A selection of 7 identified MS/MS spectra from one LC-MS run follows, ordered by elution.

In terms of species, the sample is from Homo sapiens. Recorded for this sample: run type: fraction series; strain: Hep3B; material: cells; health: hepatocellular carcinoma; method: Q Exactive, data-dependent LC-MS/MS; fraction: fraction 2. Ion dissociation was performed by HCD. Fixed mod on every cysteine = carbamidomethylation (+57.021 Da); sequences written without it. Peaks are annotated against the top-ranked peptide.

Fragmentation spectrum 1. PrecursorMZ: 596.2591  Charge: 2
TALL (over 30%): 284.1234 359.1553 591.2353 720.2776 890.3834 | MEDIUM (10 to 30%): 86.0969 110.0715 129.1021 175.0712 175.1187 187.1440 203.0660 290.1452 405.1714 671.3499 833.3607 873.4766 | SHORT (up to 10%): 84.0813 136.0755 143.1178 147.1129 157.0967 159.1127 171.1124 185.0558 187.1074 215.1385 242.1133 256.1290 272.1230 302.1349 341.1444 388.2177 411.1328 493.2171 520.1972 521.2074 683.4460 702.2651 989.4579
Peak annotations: 175.1187 (y1) | 290.1452 (y2) | 405.1714 (y3) | 520.1972 (y4) | 591.2353 (y5) | 720.2776 (y6) | 833.3607 (y7) | 890.3834 (y8) | 989.4579 (y9) | 203.0660 (b2) | 302.1349 (b3) | 359.1553 (b4) | 702.2651 (y6-H2O) | 185.0558 (b2-H2O) | 284.1234 (b3-H2O) | 341.1444 (b4-H2O) | 175.0712 (a2) | 129.1021 (internal VG-CO) | 143.1178 (internal GI-CO) | 157.0967 (internal VG) | 159.1127 (internal SV-CO) | 171.1124 (internal GI) | 187.1074 (internal SV) | 86.0969 (Imm-L/I)
Potential peptides:
- DSVGIEADDDR (99%)

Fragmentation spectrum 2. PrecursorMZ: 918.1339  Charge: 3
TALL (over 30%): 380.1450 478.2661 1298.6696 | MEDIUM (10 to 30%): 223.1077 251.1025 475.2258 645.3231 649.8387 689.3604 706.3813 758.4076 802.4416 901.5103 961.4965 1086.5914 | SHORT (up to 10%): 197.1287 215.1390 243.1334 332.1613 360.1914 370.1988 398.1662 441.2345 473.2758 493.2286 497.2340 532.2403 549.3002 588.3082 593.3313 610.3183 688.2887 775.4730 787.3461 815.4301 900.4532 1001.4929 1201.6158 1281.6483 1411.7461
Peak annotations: 475.2258 (y4) | 588.3082 (y5) | 689.3604 (y6) | 802.4416 (y7) | 901.5103 (y8) | 1086.5914 (y10) | 1201.6158 (y11) | 1298.6696 (y12) | 649.8387 (y12++) | 1411.7461 (y13) | 706.3813 (y13++) | 1281.6483 (y12-NH3) | 197.1287 (internal IT-H2O) | 215.1390 (internal IT) | 223.1077 (internal SY-CO) | 243.1334 (internal LE) | 251.1025 (internal SY) | 380.1450 (internal SYE) | 398.1662 (internal PDGQ) | 493.2286 (internal SYEL) | 497.2340 (internal PDGQV) | 610.3183 (internal PDGQVI)
Potential peptides:
- TAASSSSLEKSYELPDGQVITIGNER (90%)

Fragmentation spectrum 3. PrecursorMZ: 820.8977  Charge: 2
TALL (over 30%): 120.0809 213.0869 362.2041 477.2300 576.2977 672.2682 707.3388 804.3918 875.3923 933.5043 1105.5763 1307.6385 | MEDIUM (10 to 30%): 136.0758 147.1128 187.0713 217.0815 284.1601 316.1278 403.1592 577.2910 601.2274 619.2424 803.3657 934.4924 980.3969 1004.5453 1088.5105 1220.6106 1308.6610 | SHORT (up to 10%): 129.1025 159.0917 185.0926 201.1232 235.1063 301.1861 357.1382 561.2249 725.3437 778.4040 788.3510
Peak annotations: 147.1128 (y1) | 362.2041 (y3) | 477.2300 (y4) | 576.2977 (y5) | 707.3388 (y6) | 933.5043 (y8) | 1004.5453 (y9) | 1220.6106 (y11) | 1307.6385 (y12) | 187.0713 (b2) | 129.1025 (y1-H2O) | 316.1278 (b3-H2O) | 403.1592 (b4-H2O) | 619.2424 (b6-H2O) | 217.0815 (internal DT) | 235.1063 (internal FS) | 120.0809 (Imm-F)
Potential peptides:
- EGFSDTALIMVDNTK (99%)

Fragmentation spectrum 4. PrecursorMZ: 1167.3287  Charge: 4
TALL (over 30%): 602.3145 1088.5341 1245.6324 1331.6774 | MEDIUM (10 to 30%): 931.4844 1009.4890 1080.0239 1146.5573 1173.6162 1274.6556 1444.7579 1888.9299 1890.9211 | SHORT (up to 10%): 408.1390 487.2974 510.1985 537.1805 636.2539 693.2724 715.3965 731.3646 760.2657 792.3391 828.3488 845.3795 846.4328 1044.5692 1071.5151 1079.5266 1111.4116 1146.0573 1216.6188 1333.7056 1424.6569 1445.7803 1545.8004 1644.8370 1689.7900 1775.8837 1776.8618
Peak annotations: 487.2974 (y4) | 602.3145 (y5) | 731.3646 (y6) | 931.4844 (y8) | 1044.5692 (y9) | 1173.6162 (y10) | 1274.6556 (y11) | 1331.6774 (y12) | 1444.7579 (y13) | 1545.8004 (y14) | 1088.5341 (y19++) | 1079.5266 (y19-H2O++) | 1080.0239 (y19-NH3++)
Potential peptides:
- VTGSLETKYRWTEYGLTFTEKWNTDNTLGTEITVEDQLAR (90%)

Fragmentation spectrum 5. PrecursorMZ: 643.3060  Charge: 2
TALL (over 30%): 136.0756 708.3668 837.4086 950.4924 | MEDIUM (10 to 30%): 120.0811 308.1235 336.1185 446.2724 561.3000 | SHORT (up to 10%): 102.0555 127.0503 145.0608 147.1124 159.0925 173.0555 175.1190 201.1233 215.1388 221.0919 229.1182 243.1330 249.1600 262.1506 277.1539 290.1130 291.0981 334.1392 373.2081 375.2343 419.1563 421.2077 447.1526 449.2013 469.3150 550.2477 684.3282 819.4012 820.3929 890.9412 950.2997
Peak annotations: 175.1190 (y1) | 262.1506 (y2) | 375.2343 (y3) | 446.2724 (y4) | 561.3000 (y5) | 708.3668 (y6) | 837.4086 (y7) | 950.4924 (y8) | 173.0555 (b2) | 336.1185 (b3) | 449.2013 (b4) | 819.4012 (y7-H2O) | 145.0608 (a2) | 308.1235 (a3) | 421.2077 (a4) | 201.1233 (internal LS) | 215.1388 (internal LE-CO) | 221.0919 (internal GY) | 243.1330 (internal LE) | 249.1600 (internal YL-CO) | 277.1539 (internal YL) | 334.1392 (internal FDA) | 102.0555 (Imm-E) | 120.0811 (Imm-F) | 136.0756 (Imm-Y)
Potential peptides:
- N[+0.9840]GYLEFDALSR (99%)

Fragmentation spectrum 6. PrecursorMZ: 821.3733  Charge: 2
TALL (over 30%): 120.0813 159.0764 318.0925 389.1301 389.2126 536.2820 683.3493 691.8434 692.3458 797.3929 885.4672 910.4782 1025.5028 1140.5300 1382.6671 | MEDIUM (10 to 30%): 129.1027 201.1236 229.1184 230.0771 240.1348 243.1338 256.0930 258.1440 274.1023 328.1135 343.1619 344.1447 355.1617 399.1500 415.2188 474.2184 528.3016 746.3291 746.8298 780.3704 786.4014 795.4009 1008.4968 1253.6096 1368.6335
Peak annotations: 389.2126 (y3) | 536.2820 (y4) | 683.3493 (y5) | 797.3929 (y6) | 910.4782 (y7) | 1025.5028 (y8) | 1140.5300 (y9) | 1253.6096 (y10) | 1368.6335 (y11) | 159.0764 (b2) | 274.1023 (b3) | 389.1301 (b4) | 129.1027 (y1-H2O) | 258.1440 (y2-NH3) | 780.3704 (y6-NH3) | 256.0930 (b3-H2O) | 201.1236 (internal DL-CO) | 229.1184 (internal DL) | 318.0925 (internal SDD) | 343.1619 (internal DLN) | 344.1447 (internal DDL) | 120.0813 (Imm-F)
Potential peptides:
- ASDDLDDLNFFNQK (99%)

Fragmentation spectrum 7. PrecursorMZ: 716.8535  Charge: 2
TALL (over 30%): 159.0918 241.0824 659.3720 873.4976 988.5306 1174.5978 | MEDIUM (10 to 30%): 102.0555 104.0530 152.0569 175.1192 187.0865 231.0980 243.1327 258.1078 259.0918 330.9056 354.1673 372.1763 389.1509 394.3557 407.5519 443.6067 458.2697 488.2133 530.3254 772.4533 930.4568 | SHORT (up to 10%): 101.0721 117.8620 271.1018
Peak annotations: 175.1192 (y1) | 530.3254 (y4) | 659.3720 (y5) | 772.4533 (y6) | 873.4976 (y7) | 988.5306 (y8) | 1174.5978 (y9) | 259.0918 (b2) | 241.0824 (b2-H2O) | 102.0555 (a1) | 231.0980 (a2) | 243.1327 (internal IE) | 354.1673 (internal IEE-H2O) | 372.1763 (internal IEE) | 159.0918 (Imm-W)
Potential peptides:
- EQ[+0.9840]WDTIEELIR (95%)